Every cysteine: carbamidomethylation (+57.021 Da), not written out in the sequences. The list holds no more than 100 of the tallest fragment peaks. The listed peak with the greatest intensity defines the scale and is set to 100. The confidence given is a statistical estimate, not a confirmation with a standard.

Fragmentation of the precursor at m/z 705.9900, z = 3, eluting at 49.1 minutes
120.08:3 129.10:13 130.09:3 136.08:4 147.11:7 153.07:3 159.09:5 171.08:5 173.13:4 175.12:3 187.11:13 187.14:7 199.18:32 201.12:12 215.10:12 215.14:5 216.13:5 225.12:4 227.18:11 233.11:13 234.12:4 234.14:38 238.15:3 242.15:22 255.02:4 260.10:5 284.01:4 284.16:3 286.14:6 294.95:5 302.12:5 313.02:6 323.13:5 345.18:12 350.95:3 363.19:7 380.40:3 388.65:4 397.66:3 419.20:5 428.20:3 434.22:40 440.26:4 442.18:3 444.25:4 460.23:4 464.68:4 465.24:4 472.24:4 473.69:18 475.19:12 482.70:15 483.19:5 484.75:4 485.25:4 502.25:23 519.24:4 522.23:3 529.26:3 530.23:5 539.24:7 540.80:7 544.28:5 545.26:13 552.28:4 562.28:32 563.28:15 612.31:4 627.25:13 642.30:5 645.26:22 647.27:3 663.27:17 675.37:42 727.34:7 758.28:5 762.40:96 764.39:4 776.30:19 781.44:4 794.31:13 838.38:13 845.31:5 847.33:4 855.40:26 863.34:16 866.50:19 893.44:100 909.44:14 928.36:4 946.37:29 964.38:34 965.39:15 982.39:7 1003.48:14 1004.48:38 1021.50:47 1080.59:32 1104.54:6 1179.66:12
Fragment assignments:
m/z 147.11: y1
m/z 234.14: y2
m/z 363.19: y3
m/z 434.22: y4
m/z 562.28: y5
m/z 675.37: y6
m/z 762.40: y7
m/z 893.44: y8
m/z 1021.50: y9
m/z 260.10: b2
m/z 475.19: b4
m/z 663.27: b6
m/z 794.31: b7
m/z 982.39: b9
m/z 129.10: y1-H2O
m/z 130.09: y1-NH3
m/z 216.13: y2-H2O
m/z 345.18: y3-H2O
m/z 544.28: y5-H2O
m/z 545.26: y5-NH3
m/z 1003.48: y9-H2O
m/z 1004.48: y9-NH3
m/z 502.25: y9-H2O²⁺
m/z 645.26: b6-H2O
m/z 776.30: b7-H2O
m/z 863.34: b8-H2O
m/z 964.38: b9-H2O
m/z 173.13: int. SL-CO
m/z 187.14: int. TL-CO
m/z 201.12: int. SL
m/z 215.14: int. TL
m/z 242.15: int. LQ
m/z 460.23: int. LQMS
m/z 159.09: W immonium
Rank 1: W[Oxidation]GSQSTMSTLQMSLQAESK - 0.90; alternatively WGSQSTM[Oxidation]STLQMSLQAESK - 0.10
Same sequence; the site is what is uncertain.
Modifications: oxidation on W1; Precursor error: -6.2 ppm; Matched intensity: 59%; Protein match: C-type lectin domain family 14 member A (CLEC14A, Q86T13); Residues: 349-367; Species: Homo sapiens; Order taken from the database: W1-G2, S3-Q4, S5-T6, S8-T9

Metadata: This one is from Homo sapiens. Digestion of the proteins employed trypsin. The technique used to fragment the peptides was HCD.